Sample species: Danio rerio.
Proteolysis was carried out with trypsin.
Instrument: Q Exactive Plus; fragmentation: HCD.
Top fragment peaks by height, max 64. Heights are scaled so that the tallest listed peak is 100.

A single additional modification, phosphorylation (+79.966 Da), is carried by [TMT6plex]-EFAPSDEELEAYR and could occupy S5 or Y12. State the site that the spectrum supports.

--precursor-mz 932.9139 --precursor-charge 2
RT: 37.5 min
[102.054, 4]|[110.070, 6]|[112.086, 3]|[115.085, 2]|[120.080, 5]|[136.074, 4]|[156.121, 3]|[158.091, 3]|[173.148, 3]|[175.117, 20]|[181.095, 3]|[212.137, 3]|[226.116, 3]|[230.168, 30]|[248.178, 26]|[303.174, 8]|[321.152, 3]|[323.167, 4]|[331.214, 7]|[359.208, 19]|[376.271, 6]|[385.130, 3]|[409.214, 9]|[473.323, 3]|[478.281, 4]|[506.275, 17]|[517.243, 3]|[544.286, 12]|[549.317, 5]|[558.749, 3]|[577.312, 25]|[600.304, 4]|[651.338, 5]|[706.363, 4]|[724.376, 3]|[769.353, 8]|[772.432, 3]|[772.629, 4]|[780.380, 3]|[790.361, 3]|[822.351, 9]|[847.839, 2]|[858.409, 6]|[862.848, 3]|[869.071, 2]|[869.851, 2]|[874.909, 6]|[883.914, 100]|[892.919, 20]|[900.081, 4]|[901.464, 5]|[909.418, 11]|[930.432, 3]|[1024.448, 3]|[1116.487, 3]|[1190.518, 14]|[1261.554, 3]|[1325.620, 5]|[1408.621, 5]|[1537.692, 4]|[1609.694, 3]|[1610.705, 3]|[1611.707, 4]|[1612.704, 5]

The modification must be on S5, not on Y12, to fit y3 at 409.214, y5 at 651.338 and y7 at 909.418. The answer is S5, corresponding to [TMT6plex]-EFAPS[Phospho]DEELEAYR.

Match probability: 99%
What each peak is: 175.117 = y1, 409.214 = y3, 651.338 = y5, 780.380 = y6, 909.418 = y7, 1024.448 = y8, 359.208 = b1, 506.275 = b2, 577.312 = b3, 158.091 = y1-NH3, 321.152 = y2-NH3, 1190.518 = y10-H3PO4, 1261.554 = y11-H3PO4, 1408.621 = y12-H3PO4, 858.409 = b6-H3PO4, 1116.487 = b8-H3PO4, 331.214 = a1, 478.281 = a2, 549.317 = a3, 883.914 = prec-H3PO4²⁺, 102.054 = E immonium, 112.086 = R-NH3 immonium, 120.080 = F immonium, 136.074 = Y immonium, 230.168 = intact tag